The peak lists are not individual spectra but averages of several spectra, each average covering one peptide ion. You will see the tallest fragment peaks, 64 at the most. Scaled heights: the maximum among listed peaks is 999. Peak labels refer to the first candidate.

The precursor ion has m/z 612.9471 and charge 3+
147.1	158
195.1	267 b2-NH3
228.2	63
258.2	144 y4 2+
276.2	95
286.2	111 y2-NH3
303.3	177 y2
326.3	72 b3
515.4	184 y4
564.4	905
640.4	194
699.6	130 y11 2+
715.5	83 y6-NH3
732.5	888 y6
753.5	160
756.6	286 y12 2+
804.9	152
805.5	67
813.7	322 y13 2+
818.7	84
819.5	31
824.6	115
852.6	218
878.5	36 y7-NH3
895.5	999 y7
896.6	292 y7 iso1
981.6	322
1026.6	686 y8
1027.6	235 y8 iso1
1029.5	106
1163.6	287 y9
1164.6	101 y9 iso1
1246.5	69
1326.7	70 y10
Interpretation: NPNNAYHMYC[Carbamidomethyl]GIVQR
ID confidence: 0.99
Explained intensity: 66%
Cleavages seen: 10 of 14
Residues whose order the peaks leave open: N1-P2, C10-G11, I12-V13, Q14-R15

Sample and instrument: Sample: Zea mays. The experiment used HCD for fragmentation. MS2 resolution: low (0.5 m/z tolerance).